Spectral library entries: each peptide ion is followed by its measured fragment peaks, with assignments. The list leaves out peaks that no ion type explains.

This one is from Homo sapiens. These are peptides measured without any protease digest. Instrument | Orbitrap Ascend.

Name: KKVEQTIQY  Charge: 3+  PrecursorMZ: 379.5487
• 129.102/92.9 = b2++
• 136.076/100.0 = imm. Y
• 182.081/49.8 = y1
• 293.114/18.2 = y2-NH3
• 348.707/8.4 = b6-H2O++
• 349.199/5.7 = b6-NH3++
• 357.712/5.4 = b6++
• 613.367/6.9 = b5
• 696.402/12.6 = b6-H2O
• 697.388/5.9 = b6-NH3
• 714.415/27.3 = b6
• 809.483/8.9 = b7-H2O
Assignment confidence: almost certain, 99%

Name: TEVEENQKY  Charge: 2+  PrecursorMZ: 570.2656
• 136.076/17.6 = imm. Y
• 182.081/14.6 = y1
• 203.103/97.7 = a2
• 231.098/82.1 = b2
• 310.177/14.6 = y2
• 681.321/15.8 = y5
• 792.358/14.1 = y6-H2O
• 810.363/65.7 = y6
• 909.433/100.0 = y7
Assignment confidence: almost certain, 99%

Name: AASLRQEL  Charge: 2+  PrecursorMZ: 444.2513
• 115.087/13.8 = a2
• 132.102/7.3 = y1
• 143.082/5.6 = b2
• 212.103/1.7 = b3-H2O
• 230.114/2.8 = b3
• 243.134/3.4 = y2-H2O
• 371.193/1.2 = y3-H2O
• 373.214/1.6 = y6++
• 485.284/1.7 = int(SLRQ)
• 499.299/4.1 = b5
• 527.295/1.6 = y4-H2O
• 528.280/2.5 = y4-NH3
• 545.305/14.4 = y4
• 599.364/1.2 = a6
• 627.358/3.3 = b6
• 641.361/1.3 = y5-NH3
• 658.388/14.9 = y5
• 727.411/6.6 = y6-H2O
• 728.401/9.7 = y6-NH3
• 738.389/5.4 = b7-H2O
• 739.378/1.2 = b7-NH3
• 745.421/100.0 = y6
• 756.401/16.0 = b7
• 798.446/6.6 = y7-H2O
• 799.438/1.7 = y7-NH3
• 816.458/16.9 = y7
Assignment confidence: almost certain, 99%

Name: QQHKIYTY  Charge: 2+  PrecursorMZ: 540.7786
• 110.072/19.7 = imm. H
• 136.076/91.3 = imm. Y
• 182.081/87.7 = y1
• 239.114/14.6 = b2-H2O
• 240.099/13.0 = b2-NH3
• 265.118/29.1 = y2-H2O
• 266.161/14.5 = int(HK)
• 283.129/97.7 = y2
• 376.174/16.4 = b3-H2O
• 377.157/23.7 = b3-NH3
• 390.711/27.9 = b6-H2O++
• 391.203/14.7 = b6-NH3++
• 394.183/15.7 = b3
• 412.720/13.1 = y6++
• 441.732/10.1 = b7-NH3++
• 450.242/15.0 = b7++
• 504.268/8.8 = b4-H2O
• 505.253/24.2 = b4-NH3
• 617.355/13.1 = b5-H2O
• 618.338/30.0 = b5-NH3
• 687.371/17.9 = y5
• 780.417/23.0 = b6-H2O
• 781.402/47.2 = b6-NH3
• 798.426/14.5 = b6
• 824.431/71.0 = y6
• 881.462/100.0 = b7-H2O
• 882.446/21.6 = b7-NH3
Assignment confidence: almost certain, 99%

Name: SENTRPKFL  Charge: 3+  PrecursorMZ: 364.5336
• 120.081/100.0 = imm. F
• 132.102/11.3 = y1
• 189.087/56.9 = a2
• 199.072/6.7 = b2-H2O
• 217.082/13.5 = b2
• 279.171/23.4 = y2
• 372.199/14.4 = int(NTR)
• 381.238/10.5 = y6++
• 483.303/7.3 = int(TRPK)
• 501.243/7.7 = int(ENTR)
• 504.319/10.9 = y4
• 660.419/5.1 = y5
• 761.470/11.4 = y6
• 813.430/5.8 = b7
• 857.501/14.2 = y7-H2O
• 858.486/6.0 = y7-NH3
• 875.510/43.3 = y7
• 986.542/16.7 = y8-H2O
• 1004.553/18.2 = y8
Assignment confidence: almost certain, 99%